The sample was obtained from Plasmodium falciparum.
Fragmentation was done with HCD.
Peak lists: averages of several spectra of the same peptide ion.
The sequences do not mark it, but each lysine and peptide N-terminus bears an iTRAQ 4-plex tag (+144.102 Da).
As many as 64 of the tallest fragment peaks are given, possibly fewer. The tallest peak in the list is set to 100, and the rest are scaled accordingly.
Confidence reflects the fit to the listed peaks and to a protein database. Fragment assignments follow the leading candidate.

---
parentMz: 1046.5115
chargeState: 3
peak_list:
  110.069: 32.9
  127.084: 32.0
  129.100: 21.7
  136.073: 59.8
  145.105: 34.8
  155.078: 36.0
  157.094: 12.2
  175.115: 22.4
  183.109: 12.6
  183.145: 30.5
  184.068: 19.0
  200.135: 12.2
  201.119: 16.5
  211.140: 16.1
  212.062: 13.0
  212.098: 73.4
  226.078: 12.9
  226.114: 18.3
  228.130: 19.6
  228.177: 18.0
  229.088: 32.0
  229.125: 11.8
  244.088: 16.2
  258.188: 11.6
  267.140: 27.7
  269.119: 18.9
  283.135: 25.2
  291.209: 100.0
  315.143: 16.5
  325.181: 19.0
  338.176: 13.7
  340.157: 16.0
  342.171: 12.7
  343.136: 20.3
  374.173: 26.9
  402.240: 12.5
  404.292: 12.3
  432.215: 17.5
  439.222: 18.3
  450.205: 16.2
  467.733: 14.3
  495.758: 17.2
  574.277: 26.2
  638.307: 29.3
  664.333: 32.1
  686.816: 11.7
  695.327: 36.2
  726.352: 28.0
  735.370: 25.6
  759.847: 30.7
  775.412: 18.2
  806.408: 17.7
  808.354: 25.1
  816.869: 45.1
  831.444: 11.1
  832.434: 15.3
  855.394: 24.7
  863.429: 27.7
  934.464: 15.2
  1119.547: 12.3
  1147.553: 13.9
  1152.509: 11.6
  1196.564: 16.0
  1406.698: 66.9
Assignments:
| m/z | ion |
|---|---|
| 175.115 | y1 +R |
| 450.205 | y4 +MSG |
| 726.352 | y6 +YI |
| 855.394 | y7 +E |
| 1196.564 | y10 +NNI |
| 1406.698 | y12 +PL |
| 374.173 | b2 +ND |
| 775.412 | b4 +EK |
| 832.434 | b5 +G |
| 1147.553 | b7 +WE |
| 574.277 | b7++ |
| 638.307 | b8++ +Q |
| 695.327 | b9++ +N |
| 759.847 | b10++ +E |
| 816.869 | b11++ +N |
| 686.816 | b9-NH3++ |
| 808.354 | b11-NH3++ |
| 1119.547 | a7 |
| 325.181 | int PLN |
| 342.171 | int LNN |
| 439.222 | int PLNN |
| 136.073 | Imm-Y |
| 145.105 | intact tag |
Best match: NDEKGWEQNENVPLNNIEYIMSGR - 0.99
Matched intensity: 40%; Cleavages seen: 14 of 23